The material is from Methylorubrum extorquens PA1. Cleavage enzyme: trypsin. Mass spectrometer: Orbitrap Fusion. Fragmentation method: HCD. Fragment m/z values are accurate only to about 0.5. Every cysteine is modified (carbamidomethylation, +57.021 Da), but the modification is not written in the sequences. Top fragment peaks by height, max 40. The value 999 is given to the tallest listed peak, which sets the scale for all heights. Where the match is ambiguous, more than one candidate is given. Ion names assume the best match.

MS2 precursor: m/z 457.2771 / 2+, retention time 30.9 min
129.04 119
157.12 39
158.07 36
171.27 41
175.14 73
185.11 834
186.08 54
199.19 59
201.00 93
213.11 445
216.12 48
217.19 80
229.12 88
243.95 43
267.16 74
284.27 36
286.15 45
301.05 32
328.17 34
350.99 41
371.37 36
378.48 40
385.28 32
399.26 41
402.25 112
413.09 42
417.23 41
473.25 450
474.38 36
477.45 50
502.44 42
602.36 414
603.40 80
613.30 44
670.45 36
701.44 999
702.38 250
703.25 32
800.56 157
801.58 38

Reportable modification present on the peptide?
Negative.

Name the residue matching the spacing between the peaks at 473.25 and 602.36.
Observed difference: 129.11. Matching residue: glutamate (E). Residue mass: 129.04.

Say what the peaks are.
mz,ion
157.12,y(1)-H2O
175.14,y(1)
185.11,a(2)
213.11,b(2)
284.27,a(3)
286.15,y(2)-NH3
385.28,y(3)-NH3
402.25,y(3)
473.25,y(4)
474.38,y(4) isotope
602.36,y(5)
603.40,y(5) isotope
701.44,y(6)
702.38,y(6) isotope
800.56,y(7)
801.58,y(7) isotope

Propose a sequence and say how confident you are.
IVVEAVQR
Estimated probability: 99%

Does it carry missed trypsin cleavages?
The peptide contains none.

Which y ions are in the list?
y1, y3, y4, y5, y6 and y7.

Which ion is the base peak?
That peak, m/z 701.44, is y(6): the last 6 residues (VEAVQR), charge 1+.